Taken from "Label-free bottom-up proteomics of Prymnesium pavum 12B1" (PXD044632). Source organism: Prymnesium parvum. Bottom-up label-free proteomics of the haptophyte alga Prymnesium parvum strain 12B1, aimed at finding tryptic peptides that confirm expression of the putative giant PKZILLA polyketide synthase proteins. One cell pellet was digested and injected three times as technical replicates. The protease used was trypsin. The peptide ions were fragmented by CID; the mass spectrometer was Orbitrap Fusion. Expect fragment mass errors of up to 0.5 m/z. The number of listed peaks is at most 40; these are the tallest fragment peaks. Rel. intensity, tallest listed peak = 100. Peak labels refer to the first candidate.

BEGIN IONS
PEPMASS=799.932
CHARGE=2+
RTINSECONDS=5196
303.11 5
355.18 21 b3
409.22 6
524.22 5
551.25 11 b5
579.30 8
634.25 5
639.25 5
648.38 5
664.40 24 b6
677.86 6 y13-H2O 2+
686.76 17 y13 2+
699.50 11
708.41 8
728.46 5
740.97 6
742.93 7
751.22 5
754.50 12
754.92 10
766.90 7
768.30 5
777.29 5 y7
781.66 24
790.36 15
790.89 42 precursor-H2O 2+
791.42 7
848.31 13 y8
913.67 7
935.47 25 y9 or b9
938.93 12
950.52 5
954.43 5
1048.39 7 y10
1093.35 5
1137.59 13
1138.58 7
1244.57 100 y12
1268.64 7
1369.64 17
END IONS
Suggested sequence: ILQPVISAIDEGDTK (very strong)
Mods: none
Molecular formula: C70H119N17O25
Monoisotopic mass: 1597.8563 Da
Intensity explained: 53%
Cleavages seen: 6 of 14
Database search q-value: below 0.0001
Taxon: Prymnesium parvum